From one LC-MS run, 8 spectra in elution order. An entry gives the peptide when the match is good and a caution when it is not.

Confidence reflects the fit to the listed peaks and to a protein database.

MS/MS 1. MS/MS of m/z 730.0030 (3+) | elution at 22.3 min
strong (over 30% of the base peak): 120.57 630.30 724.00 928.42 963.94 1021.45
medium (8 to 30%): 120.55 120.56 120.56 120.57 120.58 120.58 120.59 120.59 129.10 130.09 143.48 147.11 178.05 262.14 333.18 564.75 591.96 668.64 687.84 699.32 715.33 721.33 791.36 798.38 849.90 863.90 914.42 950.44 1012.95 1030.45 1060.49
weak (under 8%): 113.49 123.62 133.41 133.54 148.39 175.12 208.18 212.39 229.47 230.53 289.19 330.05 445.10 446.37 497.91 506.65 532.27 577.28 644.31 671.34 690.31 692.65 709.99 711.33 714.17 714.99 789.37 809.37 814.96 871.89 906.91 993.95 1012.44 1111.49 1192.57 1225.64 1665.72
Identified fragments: nothing assigned
Call: unidentified

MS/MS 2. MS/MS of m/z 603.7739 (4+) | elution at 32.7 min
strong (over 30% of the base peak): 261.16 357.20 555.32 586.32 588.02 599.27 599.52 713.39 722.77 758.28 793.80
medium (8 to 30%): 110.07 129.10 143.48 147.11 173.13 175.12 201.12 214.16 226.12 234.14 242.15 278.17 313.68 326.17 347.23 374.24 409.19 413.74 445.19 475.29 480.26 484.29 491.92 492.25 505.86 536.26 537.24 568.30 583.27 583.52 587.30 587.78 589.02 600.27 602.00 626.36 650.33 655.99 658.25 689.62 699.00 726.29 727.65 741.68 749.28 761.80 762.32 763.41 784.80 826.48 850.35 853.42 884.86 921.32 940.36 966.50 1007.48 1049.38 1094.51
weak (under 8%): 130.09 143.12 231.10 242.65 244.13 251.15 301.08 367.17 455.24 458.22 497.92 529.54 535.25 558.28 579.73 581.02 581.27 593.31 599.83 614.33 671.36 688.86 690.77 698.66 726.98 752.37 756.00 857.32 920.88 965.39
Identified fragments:
y1 +K 147.11
y2 +S 234.14
y3 +L 347.23
y4 +H 484.29
y4++ 242.65
y5 +A 555.32
y5++ 278.17
y6 +A 626.36
y6++ 313.68
y7 +S 713.39
y7++ 357.20
y8 +L 826.48
y8++ 413.74
y13+++ 455.24
y14+++ +Q 497.92
y15+++ +D 536.26
y19+++ 698.66
y20+++ +E 741.68
b7 921.32
b8 +Q 1049.38
b10++ +HE 658.25
b11++ +E 722.77
b12++ +A 758.28
b12+++ 505.86
b13++ +A 793.80
b13+++ 529.54
b14++ +L 850.35
b19+++ 726.98
b20+++ +S 756.00
y1-H2O 129.10
y1-NH3 130.09
b2-H2O 301.08
b7-CH4SO 857.32
b12-H2O++ 749.28
b13-H2O++ 784.80
b15-H2O++ 884.86
precursor-CH4SO++++ 587.78
precursor-H2O++++ 599.27
precursor-NH3++++ 599.52
int LS-CO 173.13
int LS 201.12
int HL 251.15
int SAAH 367.17
H immonium 110.07
precursor-CH4SO++++ isotope 588.02
y19+++ isotope 699.00
Call: [Acetyl]-M[Oxidation]EESRDDQHEEAALSAAHLSK (fairly confident)
PTMs: acetylation on the N-terminus and oxidation on M1 | Error: +0.2 ppm

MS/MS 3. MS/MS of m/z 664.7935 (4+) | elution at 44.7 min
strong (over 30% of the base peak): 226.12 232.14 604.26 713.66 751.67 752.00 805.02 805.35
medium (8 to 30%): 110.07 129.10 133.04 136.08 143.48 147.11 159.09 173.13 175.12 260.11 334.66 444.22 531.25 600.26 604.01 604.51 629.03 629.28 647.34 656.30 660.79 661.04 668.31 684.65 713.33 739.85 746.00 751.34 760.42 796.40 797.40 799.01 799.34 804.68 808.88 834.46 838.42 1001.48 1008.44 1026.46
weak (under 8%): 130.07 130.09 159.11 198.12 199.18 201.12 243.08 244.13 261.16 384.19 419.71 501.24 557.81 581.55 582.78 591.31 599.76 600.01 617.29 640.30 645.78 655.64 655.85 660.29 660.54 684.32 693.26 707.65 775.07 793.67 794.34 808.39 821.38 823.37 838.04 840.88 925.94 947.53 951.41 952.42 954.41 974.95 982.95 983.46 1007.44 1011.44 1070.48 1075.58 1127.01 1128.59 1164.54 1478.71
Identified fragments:
y1 +R 175.12
y2 +G 232.14
y4 +PD 444.22
y5 +S 531.25
y6 +H 668.31
y6++ 334.66
y8 +GI 838.42
y8++ 419.71
y9 +Y 1001.48
y9++ 501.24
y10 +Y 1164.54
y10++ 582.78
y13 +SLN 1478.71
y13++ 739.85
y14++ +H 808.39
y16+++ +SF 617.29
y17++ +N[Deamidated] 982.95
y17+++ 655.64
y18++ +S 1026.46
y18+++ 684.65
y19+++ +S 713.66
y20++ +N 1127.01
y20+++ 751.67
y21+++ +C[Carbamidomethyl] 805.02
y21++++ 604.01
y22+++ +V 838.04
b3 +GSV 244.13
y9-H2O 983.46
b3-H2O 226.12
precursor-H2O++++ 660.29
precursor-NH3++++ 660.54
H immonium 110.07
C(cam) immonium 133.04
Y immonium 136.08
precursor-NH3++++ isotope 660.79
precursor-NH3++++ 2nd isotope 661.04
y20+++ isotope 752.00
y21+++ isotope 805.35
Call: GSVC[Carbamidomethyl]NSSN[Deamidated]SFHSLNYYGIHSPDGR (leaning); alternatively GSVC[Carbamidomethyl]NSSNSFHSLN[Deamidated]YYGIHSPDGR (doubtful)
These differ only in where the modification sits.

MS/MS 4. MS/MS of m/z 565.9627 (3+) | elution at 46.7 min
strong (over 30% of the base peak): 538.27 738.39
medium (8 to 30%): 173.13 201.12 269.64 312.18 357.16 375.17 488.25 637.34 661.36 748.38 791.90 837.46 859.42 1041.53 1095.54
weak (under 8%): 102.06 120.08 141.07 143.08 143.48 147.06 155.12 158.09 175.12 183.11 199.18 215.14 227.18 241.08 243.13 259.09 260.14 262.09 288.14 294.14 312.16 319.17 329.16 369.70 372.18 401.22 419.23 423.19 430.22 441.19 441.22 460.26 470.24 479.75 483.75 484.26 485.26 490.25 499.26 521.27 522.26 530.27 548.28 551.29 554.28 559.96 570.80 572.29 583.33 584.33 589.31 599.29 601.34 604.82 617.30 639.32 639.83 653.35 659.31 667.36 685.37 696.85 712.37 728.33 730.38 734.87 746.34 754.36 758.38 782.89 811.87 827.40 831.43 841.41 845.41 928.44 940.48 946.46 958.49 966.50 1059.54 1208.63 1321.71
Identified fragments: nothing assigned
Call: unassigned

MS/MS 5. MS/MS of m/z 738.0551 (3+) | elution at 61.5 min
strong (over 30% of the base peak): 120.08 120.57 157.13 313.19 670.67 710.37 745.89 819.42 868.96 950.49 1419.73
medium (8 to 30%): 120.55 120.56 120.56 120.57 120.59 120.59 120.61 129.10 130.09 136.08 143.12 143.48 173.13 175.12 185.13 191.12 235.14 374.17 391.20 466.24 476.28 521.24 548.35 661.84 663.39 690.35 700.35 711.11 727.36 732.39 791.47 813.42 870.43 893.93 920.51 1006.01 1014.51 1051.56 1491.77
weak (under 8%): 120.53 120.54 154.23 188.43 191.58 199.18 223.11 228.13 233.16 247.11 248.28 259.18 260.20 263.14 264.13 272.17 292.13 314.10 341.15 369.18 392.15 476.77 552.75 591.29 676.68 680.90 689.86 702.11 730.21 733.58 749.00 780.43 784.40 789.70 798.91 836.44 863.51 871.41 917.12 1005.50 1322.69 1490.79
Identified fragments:
y1 +R 175.12
y4 +FLL 548.35
y5 +D 663.39
y6 +K 791.47
y7 +E 920.51
y8 +M 1051.56
y10++ +D[Carbamidomethyl]V 661.84
y11 +P 1419.73
y11++ 710.37
y12++ +A 745.89
y13++ +F 819.42
y14++ +V 868.96
y15++ +Y 950.49
y16++ +Q 1014.51
y16+++ 676.68
b2 +AI 185.13
b3 +Q 313.19
y16-NH3++ 1006.01
a2 157.13
int YV-CO 235.14
int YV 263.14
int QY-CO 264.13
int QY 292.13
int APD[Carbamidomethyl] 341.15
int PD[Carbamidomethyl]V 369.18
int QYV 391.20
F immonium 120.08
Y immonium 136.08
Call: AIQYVFAPD[Carbamidomethyl]VMEKDFLLR (leaning)

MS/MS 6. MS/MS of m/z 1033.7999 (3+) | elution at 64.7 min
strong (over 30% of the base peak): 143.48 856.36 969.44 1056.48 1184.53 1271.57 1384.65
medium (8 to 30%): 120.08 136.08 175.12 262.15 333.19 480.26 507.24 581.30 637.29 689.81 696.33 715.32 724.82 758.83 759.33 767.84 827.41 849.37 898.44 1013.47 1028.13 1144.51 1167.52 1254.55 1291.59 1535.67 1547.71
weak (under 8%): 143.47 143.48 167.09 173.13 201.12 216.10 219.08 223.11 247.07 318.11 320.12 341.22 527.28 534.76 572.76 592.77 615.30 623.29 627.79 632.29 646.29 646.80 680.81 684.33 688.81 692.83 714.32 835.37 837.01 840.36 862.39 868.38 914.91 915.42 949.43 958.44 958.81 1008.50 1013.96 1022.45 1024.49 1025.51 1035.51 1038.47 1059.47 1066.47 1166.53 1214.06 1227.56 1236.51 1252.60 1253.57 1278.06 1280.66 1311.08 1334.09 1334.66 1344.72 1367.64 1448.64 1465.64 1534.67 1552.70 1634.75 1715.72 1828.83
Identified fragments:
y1 +R 175.12
y2 +S 262.15
y3 +A 333.19
y4 +F 480.26
y5 +T 581.30
y6 +D 696.33
y7 +C[Carbamidomethyl] 856.36
y8 +L 969.44
y9 +S 1056.48
y10 +Q 1184.53
y10++ 592.77
y11 +S 1271.57
y12 +L 1384.65
y12++ 692.83
y13 +Y 1547.71
y14 +S 1634.75
b6 714.32
b7 +L 827.41
b8 +A 898.44
b9 +D 1013.47
b9++ 507.24
b10 +M 1144.51
b10++ 572.76
b11 +F 1291.59
b11++ 646.29
b12++ +S 689.81
b13 +S 1465.64
b15 +SY 1715.72
b16 +L 1828.83
b16++ 914.91
b17++ +S 958.44
b18++ +Q 1022.45
y9-H2O 1038.47
y10-H2O 1166.53
y10-NH3 1167.52
y11-H2O 1253.57
y11-NH3 1254.55
b3-H2O 318.11
b11-H2O++ 637.29
b12-H2O++ 680.81
b14-H2O 1534.67
b14-H2O++ 767.84
b15-H2O++ 849.37
b17-H2O++ 949.43
b18-NH3++ 1013.96
precursor-NH3+++ 1028.13
int LS-CO 173.13
int LS 201.12
int SQ 216.10
int DM-CO 219.08
int DM 247.07
F immonium 120.08
Y immonium 136.08
b11++ isotope 646.80
b16++ isotope 915.42
b14-H2O isotope 1535.67
Call: M[Oxidation]STLH[Carbamidomethyl]ALADMFSSSYLSQSLC[Carbamidomethyl]DTFASR (leaning)

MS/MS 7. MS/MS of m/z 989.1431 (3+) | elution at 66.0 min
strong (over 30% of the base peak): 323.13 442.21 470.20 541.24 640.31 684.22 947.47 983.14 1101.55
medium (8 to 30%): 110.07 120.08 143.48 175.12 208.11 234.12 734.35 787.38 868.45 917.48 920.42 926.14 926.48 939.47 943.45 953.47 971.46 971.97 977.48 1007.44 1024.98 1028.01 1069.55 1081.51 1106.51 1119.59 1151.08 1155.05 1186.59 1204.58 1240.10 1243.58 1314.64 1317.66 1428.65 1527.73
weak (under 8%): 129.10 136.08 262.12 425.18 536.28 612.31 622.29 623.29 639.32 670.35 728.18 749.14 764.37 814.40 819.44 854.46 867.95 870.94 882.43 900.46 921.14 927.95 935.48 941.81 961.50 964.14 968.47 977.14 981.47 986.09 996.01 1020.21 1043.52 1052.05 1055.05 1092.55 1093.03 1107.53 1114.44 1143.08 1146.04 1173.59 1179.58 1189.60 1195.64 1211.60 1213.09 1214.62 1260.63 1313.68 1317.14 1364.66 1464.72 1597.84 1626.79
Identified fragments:
y1 +R 175.12
y9 1114.44
y17++ 981.47
y18++ +S 1024.98
y19++ +L 1081.51
y20++ +F 1155.05
y21++ +V 1204.58
y22++ +A 1240.10
b8 917.48
b17++ 926.48
y20-H2O++ 1146.04
b2-H2O 208.11
b3-NH3 323.13
b4-NH3 470.20
b5-NH3 541.24
b6-H2O 639.32
b6-NH3 640.31
b7-NH3 787.38
b8-NH3 900.46
b10-H2O 1101.55
b11-H2O 1214.62
b12-H2O 1313.68
b15-H2O 1597.84
b16-H2O++ 867.95
b16-NH3++ 868.45
b18-NH3++ 961.50
precursor-H2O+++ 983.14
H immonium 110.07
F immonium 120.08
Call: QPNFAVFLSDIVVNAHVSGEC[Carbamidomethyl]ETM[Dioxidation]LR (doubtful)

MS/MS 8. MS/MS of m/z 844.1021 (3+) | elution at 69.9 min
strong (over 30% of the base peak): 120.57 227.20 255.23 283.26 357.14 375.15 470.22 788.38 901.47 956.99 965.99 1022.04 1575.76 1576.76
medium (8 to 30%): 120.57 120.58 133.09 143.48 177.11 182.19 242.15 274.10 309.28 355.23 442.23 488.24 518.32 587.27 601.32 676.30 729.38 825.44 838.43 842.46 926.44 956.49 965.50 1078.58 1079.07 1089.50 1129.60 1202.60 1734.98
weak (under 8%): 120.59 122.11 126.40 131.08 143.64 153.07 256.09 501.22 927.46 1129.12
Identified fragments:
y6 676.30
y8 +HL 926.44
y9 +Y 1089.50
y10 +L 1202.60
y13 +PEF 1575.76
y13++ 788.38
y15++ +LL 901.47
y16++ +Q 965.50
y17++ +I 1022.04
y18++ +I 1078.58
y19++ +T 1129.12
b2 +[Carbamidomethyl]-TD 274.10
b3 +T 375.15
b4 +I 488.24
b5 +I 601.32
b6 +Q 729.38
b7 +L 842.46
y16-H2O++ 956.49
y16-NH3++ 956.99
b2-H2O 256.09
b3-H2O 357.14
b4-H2O 470.22
b7-NH3 825.44
a1 131.08
precursor-NH3+++ 838.43
int IQ 242.15
int IIQ 355.23
y16++ isotope 965.99
y13 isotope 1576.76
Call: [Carbamidomethyl]-TDTIIQLLPEFLYHLSNGNER (tentative); alternatively TD[Carbamidomethyl]TIIQLLPEFLYHLSNGNER (doubtful)
These differ only in where the modification sits.

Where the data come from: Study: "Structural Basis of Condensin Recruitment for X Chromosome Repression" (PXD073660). Sample organism: Caenorhabditis elegans. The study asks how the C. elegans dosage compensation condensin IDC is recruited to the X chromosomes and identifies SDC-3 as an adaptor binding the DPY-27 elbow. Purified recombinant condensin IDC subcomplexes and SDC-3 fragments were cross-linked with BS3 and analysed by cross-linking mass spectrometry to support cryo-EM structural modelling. The proteins underwent trypsin digestion. The peptides were measured on Orbitrap Ascend.